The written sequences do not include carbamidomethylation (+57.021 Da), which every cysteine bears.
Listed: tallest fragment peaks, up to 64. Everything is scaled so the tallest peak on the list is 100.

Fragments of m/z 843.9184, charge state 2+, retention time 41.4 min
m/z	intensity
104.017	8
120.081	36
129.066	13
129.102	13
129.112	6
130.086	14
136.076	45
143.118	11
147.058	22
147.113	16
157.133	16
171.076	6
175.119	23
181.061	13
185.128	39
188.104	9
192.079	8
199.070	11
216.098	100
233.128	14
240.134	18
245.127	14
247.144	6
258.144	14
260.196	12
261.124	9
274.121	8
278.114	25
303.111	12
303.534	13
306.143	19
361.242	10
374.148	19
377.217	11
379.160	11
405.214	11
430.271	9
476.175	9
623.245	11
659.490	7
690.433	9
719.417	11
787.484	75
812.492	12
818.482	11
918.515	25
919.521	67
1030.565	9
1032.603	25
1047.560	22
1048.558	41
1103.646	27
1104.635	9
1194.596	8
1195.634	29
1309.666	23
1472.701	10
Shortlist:
1) TNYNFEMPFLALAR [99%]
Modifications: none; Calculated monoisotopic mass: 1685.8236 Da; Mass error: -0.8 ppm; Bonds covered: 8 of 13; From protein: GTP-binding nuclear protein (H312_02708, A0A059EYU8); Organism: Anncaliia algerae
Peak annotations: 175.119: y1, 430.271: y4, 690.433: y6, 787.484: y7, 918.515: y8, 1047.560: y9, 216.098: b2, 379.160: b3, 199.070: b2-17, 476.175: b4-17, 623.245: b5-17, 188.104: a2, 120.081: Imm-F, 129.112: Imm-R, 136.076: Imm-Y

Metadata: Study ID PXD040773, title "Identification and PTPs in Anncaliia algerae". Taxonomy: Anncaliia algerae. Experimental condition: material: purified polar tubes from germinated spores; extract: total extract: 2.5% SDS with 100 mM DTT. Digestion protease: trypsin. Which instrument and fragmentation? Q Exactive HF and HCD.